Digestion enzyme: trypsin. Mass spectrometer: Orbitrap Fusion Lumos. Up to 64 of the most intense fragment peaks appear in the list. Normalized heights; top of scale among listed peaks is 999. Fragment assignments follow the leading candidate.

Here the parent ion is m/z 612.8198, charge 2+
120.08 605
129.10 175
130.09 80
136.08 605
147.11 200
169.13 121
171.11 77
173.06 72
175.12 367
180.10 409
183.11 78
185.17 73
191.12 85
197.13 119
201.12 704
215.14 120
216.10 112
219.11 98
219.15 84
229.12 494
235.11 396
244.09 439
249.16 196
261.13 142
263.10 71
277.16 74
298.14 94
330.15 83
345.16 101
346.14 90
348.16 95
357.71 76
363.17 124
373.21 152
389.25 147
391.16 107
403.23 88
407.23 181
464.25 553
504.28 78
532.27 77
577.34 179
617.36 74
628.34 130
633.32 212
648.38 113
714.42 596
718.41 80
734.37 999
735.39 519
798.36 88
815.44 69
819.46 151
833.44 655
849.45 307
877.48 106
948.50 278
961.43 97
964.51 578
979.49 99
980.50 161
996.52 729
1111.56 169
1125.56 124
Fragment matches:
120.08: Imm-F
129.10: y(1)-H2O
130.09: y(1)-NH3
136.08: Imm-Y
147.11: y(1)
201.12: a(2)
229.12: b(2)
391.16: internal-EFN
407.23: y(3)
464.25: y(4)
577.34: y(5)
648.38: y(6)
849.45: y(8)
979.49: y(9)-NH3
996.52: y(9)
1125.56: y(10)
Peptide: VEFNSAIGPYK
Probability correct: 99%
PTMs: none
Calculated mass: 1223.6186 Da
Neutral mass: 1223.625 Da
Residues the ladder does not order: N4-S5, P9-Y10